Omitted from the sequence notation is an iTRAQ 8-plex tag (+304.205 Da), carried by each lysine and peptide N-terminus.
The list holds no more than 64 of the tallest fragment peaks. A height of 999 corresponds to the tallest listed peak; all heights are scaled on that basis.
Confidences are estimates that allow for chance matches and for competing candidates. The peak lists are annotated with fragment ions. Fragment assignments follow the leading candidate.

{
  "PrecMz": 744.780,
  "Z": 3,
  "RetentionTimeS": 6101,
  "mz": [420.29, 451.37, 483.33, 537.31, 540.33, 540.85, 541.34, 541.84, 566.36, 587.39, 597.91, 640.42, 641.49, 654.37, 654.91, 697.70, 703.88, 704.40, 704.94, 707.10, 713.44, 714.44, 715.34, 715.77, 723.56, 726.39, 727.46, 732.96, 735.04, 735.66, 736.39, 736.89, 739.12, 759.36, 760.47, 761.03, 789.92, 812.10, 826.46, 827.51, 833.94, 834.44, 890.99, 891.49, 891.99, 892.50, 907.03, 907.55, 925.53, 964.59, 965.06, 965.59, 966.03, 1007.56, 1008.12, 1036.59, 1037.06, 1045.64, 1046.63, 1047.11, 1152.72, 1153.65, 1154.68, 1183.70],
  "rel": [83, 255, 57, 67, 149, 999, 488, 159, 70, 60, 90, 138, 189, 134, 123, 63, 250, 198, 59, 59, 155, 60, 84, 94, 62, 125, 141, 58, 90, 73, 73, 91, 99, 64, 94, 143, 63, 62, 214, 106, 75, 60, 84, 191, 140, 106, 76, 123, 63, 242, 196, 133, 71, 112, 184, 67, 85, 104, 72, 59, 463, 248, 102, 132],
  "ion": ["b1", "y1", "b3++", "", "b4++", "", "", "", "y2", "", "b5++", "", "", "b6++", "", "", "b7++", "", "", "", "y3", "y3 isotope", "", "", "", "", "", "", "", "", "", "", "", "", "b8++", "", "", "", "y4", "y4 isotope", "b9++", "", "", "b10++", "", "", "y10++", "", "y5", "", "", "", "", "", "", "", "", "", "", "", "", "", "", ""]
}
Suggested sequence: DKLNN[Deamidated]LVLFDK (confidence 0.50); DKLN[Deamidated]NLVLFDK (confidence 0.45)
Localization is not certain.
Observed mass: 2231.318 Da

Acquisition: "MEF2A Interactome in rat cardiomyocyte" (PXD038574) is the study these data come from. Sample from Rattus norvegicus. Recorded for this sample: strain: Sprague Dawley; material: primary neonatal cardiomyocytes; treatment: anti-Flag immunoprecipitation; medium: DMEM/F12 with 10% fetal bovine serum; mixed conditions: 3 Flag-MEF2A transfected and 3 non-transfected control IPs. Proteolysis was carried out with trypsin. Which instrument and fragmentation? Orbitrap Fusion and CID. Fragments were measured at unit resolution, so match them within 0.5 m/z.